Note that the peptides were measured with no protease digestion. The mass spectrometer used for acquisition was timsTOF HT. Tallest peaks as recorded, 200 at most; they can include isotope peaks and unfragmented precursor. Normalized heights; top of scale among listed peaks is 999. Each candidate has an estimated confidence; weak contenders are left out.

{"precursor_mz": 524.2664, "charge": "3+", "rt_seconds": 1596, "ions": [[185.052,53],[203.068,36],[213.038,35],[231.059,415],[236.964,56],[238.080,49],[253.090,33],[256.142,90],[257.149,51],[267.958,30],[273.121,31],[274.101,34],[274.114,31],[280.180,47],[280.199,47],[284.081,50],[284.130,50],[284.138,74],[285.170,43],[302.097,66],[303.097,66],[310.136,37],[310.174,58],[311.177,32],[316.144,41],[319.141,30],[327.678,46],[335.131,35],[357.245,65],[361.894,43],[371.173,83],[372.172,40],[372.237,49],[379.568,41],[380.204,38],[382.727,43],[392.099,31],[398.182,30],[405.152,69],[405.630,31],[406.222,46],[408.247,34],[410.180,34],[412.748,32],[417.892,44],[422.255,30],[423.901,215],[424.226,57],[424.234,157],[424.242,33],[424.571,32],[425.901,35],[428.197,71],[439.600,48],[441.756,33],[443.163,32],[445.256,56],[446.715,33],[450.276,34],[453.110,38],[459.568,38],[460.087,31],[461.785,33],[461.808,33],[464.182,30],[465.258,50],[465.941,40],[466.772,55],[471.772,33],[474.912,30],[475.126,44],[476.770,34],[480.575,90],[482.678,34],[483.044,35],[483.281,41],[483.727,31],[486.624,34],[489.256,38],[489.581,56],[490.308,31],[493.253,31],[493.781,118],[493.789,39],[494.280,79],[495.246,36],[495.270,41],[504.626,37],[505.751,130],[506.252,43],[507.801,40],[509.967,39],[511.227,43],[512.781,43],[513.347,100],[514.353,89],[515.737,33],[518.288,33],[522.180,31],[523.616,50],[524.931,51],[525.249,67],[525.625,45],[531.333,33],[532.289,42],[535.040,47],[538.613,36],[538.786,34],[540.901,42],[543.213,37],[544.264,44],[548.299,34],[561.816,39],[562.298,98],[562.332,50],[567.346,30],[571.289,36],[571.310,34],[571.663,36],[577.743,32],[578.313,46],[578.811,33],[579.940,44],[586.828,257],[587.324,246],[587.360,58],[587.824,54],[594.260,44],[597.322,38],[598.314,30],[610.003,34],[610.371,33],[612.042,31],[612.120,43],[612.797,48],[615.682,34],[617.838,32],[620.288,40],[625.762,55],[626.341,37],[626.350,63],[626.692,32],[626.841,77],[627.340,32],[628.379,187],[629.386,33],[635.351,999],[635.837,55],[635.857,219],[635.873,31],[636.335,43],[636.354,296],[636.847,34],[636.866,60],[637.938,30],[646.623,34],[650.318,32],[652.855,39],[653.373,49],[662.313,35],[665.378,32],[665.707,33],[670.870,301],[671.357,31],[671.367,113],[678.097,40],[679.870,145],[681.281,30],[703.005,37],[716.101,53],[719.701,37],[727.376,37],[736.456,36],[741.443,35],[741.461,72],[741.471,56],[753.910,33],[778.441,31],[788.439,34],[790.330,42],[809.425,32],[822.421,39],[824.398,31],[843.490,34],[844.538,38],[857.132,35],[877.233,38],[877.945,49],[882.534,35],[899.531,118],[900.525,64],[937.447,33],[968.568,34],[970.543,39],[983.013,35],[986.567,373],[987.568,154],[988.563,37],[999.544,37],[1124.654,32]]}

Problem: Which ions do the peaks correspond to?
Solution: y3 (357.245); y4 (513.347); y5 (628.379); y6 (741.461); y8 (899.531); y8++ (450.276); y9 (986.567); y9++ (493.781); y10++ (586.828); y11++ (635.351); y11+++ (423.901); y12++ (670.870); b2 (231.059); b3 (302.097); y5-H2O (610.371); y7-H2O++ (412.748); y8-NH3++ (441.756); y9-H2O (968.568); y10-NH3++ (578.313); y11-H2O++ (626.350); y11-NH3++ (626.841); a2 (203.068); a3 (274.101); internal-PW (284.138); internal-PWS (371.173); y11+++ M+1 (424.234); y11+++ M+2 (424.571); y9++ M+1 (494.280); y10-NH3++ M+1 (578.811); y11-NH3++ M+1 (627.340); y5 M+1 (629.386); y11++ M+1 (635.857); y11++ M+2 (636.354); y12++ M+1 (671.367); y9 M+1 (987.568); y9 M+2 (988.563)

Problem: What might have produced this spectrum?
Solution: DDAPWSGTLDRPLK
How sure: 99%